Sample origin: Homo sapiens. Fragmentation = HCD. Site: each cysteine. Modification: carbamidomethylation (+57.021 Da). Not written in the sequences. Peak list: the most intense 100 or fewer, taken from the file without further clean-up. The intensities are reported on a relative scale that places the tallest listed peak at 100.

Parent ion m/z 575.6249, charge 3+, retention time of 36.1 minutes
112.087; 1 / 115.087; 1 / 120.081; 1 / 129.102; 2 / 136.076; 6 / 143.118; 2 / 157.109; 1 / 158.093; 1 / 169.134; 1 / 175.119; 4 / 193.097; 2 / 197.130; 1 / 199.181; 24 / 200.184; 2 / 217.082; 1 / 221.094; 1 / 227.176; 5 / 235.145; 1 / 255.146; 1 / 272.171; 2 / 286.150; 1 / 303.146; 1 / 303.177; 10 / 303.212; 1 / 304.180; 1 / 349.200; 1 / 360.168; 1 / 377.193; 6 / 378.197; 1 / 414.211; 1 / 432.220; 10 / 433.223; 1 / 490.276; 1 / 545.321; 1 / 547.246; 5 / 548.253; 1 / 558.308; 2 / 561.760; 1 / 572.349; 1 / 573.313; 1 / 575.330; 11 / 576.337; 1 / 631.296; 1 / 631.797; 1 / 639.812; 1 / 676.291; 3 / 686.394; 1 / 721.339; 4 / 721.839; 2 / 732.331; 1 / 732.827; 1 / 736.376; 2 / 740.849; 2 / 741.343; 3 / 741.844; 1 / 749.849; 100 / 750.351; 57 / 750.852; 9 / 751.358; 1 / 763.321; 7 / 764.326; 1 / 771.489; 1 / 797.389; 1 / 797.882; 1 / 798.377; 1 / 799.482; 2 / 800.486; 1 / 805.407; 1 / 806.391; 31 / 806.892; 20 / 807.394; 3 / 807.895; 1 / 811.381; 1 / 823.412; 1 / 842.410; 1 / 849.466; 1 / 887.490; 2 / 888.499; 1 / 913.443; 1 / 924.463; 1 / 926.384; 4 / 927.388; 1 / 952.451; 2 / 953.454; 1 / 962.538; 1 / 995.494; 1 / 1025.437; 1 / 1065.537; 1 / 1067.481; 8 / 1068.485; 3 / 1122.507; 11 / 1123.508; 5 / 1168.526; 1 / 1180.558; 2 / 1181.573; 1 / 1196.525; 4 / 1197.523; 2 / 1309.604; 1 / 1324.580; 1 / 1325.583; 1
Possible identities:
- LLGYRPVYSEDEQR (prob. 0.99)
Precursor mass error: -0.0 ppm; Matched intensity: 83%; Bonds covered: 12 of 13; Protein match: Carbohydrate sulfotransferase 6 (CHST6, Q9GZX3); Organism: Homo sapiens; Precursor neutral mass: 1723.853 Da; Order not fixed by the main ion series: P6-V7
Matched peaks:
ion	m/z
y12++	749.849
y12++ 13C	750.351
y13++	806.391
a2	199.181
y13++ 13C	806.892
y9	1122.507
y3	432.220
y2	303.177
y12++ 13C2	750.852
y6	763.321
imm Y	136.076
internal GYR	377.193
y4	547.246
y9 13C	1123.508
b2	227.176
y11++	721.339
y7	926.384
y1	175.119
y12-NH3++	741.343
y13++ 13C2	807.394
y5	676.291
b7	799.482
y12-H2O++	740.849
internal GY-CO	193.097
y11++ 13C	721.839
a2 13C	200.184
y2-NH3	286.150
y10++	639.812
y10-NH3++	631.296
y3-H2O	414.211
y2 13C	304.180
a7	771.489
internal LGYR	490.276
y13-H2O++	797.389
y1-NH3	158.093
y12++ 13C3	751.358
y13++ 13C3	807.895
b8	962.538
y3 13C	433.223
y7 13C	927.388
y10-NH3++ 13C	631.797
y6 13C	764.326
internal PV-CO	169.134
b7 13C	800.486
internal PV	197.130
y12-NH3++ 13C	741.844
internal GY	221.094
internal GYR 13C	378.197
y9++	561.760
imm R-NH3	112.087
y4 13C	548.253
y1-H2O	157.109
internal SE	217.082